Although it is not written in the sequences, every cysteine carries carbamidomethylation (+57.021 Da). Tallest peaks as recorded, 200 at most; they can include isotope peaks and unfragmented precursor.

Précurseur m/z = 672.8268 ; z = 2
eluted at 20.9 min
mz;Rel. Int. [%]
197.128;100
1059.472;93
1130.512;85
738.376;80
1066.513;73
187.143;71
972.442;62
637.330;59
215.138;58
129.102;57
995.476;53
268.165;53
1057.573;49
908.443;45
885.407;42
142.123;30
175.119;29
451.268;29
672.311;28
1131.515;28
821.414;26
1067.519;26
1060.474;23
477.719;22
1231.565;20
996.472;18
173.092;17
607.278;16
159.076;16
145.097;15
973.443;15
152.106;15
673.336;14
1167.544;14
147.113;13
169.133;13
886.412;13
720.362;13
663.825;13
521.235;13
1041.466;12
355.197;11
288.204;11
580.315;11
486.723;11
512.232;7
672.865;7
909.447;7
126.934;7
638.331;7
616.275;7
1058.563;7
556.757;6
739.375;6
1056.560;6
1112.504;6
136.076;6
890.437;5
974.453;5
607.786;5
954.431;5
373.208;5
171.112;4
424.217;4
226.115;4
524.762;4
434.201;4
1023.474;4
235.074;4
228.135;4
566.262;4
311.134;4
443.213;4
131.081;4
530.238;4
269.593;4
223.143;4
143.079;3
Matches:
- LTASSM(ox)TGEYLR | firm, 99%
Modifications: oxidation on M6
Monoisotopic mass: 1343.6391 Da
Precursor mass error: -0.1 ppm
Precursor neutral mass: 1343.639 Da
Fragment annotation:
mz,ion
175.119,y1
288.204,y2
451.268,y3
580.315,y4
637.330,y5
738.376,y6
885.407,y7
443.213,y7^2+
972.442,y8
486.723,y8^2+
1059.472,y9
530.238,y9^2+
1130.512,y10
1231.565,y11
616.275,y11^2+
215.138,b2
373.208,b4
607.278,b6
720.362,y6-H2O
821.414,y7-CH4SO
434.201,y7-H2O^2+
908.443,y8-CH4SO
954.431,y8-H2O
477.719,y8-H2O^2+
995.476,y9-CH4SO
1041.466,y9-H2O
521.235,y9-H2O^2+
1066.513,y10-CH4SO
1112.504,y10-H2O
556.757,y10-H2O^2+
197.128,b2-H2O
268.165,b3-H2O
355.197,b4-H2O
187.143,a2
663.825,precursor-H2O^2+
131.081,internal AS-CO
145.097,internal TA-CO
159.076,internal AS
173.092,internal TA
235.074,internal SM(ox)
136.076,imm(Y)
638.331,y5 M+1
739.375,y6 M+1
886.412,y7 M+1
909.447,y8-CH4SO M+1
973.443,y8 M+1
974.453,y8 M+2
996.472,y9-CH4SO M+1
1060.474,y9 M+1
1067.519,y10-CH4SO M+1
1131.515,y10 M+1

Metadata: enzyme=trypsin. Fragmentation: HCD.